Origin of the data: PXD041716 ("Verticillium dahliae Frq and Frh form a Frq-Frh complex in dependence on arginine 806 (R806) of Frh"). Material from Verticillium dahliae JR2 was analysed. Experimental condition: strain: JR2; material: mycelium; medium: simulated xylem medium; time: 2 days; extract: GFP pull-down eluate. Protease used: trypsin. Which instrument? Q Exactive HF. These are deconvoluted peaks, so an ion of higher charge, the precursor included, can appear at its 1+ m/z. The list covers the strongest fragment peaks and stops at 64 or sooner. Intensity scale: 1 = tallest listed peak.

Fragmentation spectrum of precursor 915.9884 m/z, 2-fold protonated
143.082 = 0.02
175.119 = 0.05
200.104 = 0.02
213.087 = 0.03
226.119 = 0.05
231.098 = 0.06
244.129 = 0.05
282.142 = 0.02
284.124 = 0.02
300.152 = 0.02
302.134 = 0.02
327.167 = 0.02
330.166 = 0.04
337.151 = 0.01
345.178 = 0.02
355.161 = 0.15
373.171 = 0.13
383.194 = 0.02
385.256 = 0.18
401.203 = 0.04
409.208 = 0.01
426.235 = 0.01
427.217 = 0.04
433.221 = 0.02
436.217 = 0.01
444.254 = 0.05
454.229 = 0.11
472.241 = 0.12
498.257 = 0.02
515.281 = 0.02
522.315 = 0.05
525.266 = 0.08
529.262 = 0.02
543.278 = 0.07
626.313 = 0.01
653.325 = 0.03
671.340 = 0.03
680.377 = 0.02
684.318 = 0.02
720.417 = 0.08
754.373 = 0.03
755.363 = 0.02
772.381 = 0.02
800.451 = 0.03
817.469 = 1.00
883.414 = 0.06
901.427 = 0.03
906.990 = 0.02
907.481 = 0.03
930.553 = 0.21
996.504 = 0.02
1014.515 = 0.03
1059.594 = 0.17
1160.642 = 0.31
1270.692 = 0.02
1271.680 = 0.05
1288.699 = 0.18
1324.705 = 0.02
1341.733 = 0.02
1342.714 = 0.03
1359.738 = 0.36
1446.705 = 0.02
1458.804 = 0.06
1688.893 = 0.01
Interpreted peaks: y1 +R = 175.119; y3 +PI = 385.256; y4 +H = 522.315; y6 +PT = 720.417; y7 +P = 817.469; y8 +L = 930.553; y9 +E = 1059.594; y10 +T = 1160.642; y11 +Q = 1288.699; y12 +A = 1359.738; y12²⁺ = 680.377; y13 +V = 1458.804; y15 +TE = 1688.893; b2 +AA = 143.082; b3 +T = 244.129; b4 +E = 373.171; b5 +V = 472.241; b6 +A = 543.278; b7 +Q = 671.340; b8 +T = 772.381; b9 +E = 901.427; b10 +L = 1014.515; y11-H2O = 1270.692; y11-NH3 = 1271.680; y12-H2O = 1341.733; y12-NH3 = 1342.714; b3-H2O = 226.119; b4-H2O = 355.161; b5-H2O = 454.229; b6-H2O = 525.266; b7-H2O = 653.325; b8-H2O = 754.373; b8-NH3 = 755.363; b9-H2O = 883.414; b10-H2O = 996.504; a4 = 345.178; a6 = 515.281; prec-H2O²⁺ = 906.990; prec-NH3²⁺ = 907.481; int(AQ) = 200.104; int(TE-H2O) = 213.087; int(TE) = 231.098; int(ATE-H2O) = 284.124; int(ATE) = 302.134; int(TEV) = 330.166; int(ATEV) = 401.203; int(PPTH) = 433.221
Candidate peptides: {"AATEVAQTELPPTHPIR": 0.99}
Elemental formula: C80H131N23O26; Precursor error: -0.7 ppm; Intensity explained: 92%; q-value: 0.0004; Protein: 14-3-3 domain-containing protein (BJF96_g4740, A0A444S428); Protein's organism: Verticillium dahliae; Observed mass: 1829.962 Da